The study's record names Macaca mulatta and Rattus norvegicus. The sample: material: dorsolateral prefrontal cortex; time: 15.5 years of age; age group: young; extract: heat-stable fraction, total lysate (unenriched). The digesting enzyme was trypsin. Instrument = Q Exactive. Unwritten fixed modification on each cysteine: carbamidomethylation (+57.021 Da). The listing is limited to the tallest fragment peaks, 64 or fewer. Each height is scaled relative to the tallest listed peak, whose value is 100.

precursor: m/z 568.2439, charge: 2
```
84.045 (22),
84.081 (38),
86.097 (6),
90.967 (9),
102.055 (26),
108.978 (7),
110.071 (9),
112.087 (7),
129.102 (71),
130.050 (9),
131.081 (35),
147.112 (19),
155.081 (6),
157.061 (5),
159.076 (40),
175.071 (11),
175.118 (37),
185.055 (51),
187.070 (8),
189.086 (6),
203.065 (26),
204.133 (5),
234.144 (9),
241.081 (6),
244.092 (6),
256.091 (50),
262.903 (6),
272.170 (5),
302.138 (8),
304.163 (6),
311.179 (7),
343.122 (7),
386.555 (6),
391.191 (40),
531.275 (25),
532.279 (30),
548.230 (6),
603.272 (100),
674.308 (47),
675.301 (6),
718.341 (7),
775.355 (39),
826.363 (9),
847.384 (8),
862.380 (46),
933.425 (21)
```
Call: DSASTAPDSQ[Deamidated]R [0.98]
PTMs: deamidation on Q10 | Backbone bonds with an ion: 8 of 10 | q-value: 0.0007 | Observed mass: 1134.473 Da
Fragment ions: immonium R-NH3 (112.087), internal SA-CO (131.081), internal SA (159.076), a2 (175.071), y1 (175.118), b2-H2O (185.055), internal ST (189.086), b2 (203.065), b3-H2O (256.091), y5++ (302.138), y2 (304.163), b4-H2O (343.122), y3 (391.191), y5 (603.272), y6 (674.308), y7 (775.355), y8 (862.380), y9 (933.425)